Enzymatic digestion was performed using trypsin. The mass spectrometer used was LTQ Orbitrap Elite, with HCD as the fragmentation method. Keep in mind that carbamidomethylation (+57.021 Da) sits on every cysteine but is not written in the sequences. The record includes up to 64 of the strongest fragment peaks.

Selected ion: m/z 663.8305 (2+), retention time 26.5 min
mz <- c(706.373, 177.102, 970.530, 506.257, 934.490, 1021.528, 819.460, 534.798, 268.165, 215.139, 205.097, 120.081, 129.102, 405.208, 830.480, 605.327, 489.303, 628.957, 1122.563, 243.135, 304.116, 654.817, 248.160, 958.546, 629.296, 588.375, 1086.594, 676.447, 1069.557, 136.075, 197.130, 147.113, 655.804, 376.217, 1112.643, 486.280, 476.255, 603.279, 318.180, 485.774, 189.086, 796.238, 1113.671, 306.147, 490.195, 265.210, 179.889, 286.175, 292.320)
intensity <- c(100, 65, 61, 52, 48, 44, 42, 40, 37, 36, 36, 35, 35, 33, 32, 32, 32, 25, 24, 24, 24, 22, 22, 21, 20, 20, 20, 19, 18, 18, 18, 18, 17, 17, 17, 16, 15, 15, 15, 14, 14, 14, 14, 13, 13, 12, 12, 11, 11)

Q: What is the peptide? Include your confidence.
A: {"GFTSDITVTSNGK": 0.99}

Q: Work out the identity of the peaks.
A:
y1	147.113
y3	318.180
y4	405.208
y5	506.257
y6	605.327
y7	706.373
y8	819.460
y9	934.490
y10	1021.528
y11	1122.563
b2	205.097
b3	306.147
y1-H2O	129.102
b5-H2O	490.195
b6-H2O	603.279
a2	177.102
prec-H2O 2+	654.817
int TS	189.086
int IT-H2O	197.130
int IT	215.139
int TSD	304.116
immonium F	120.081

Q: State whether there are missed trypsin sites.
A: The peptide contains none.

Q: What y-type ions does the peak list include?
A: y1, y3, y4, y5, y6, y7, y8, y9, y10 and y11.

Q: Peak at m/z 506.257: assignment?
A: The peak at m/z 506.257 comes from y5, that is, the last 5 residues (TSNGK), charge 1+.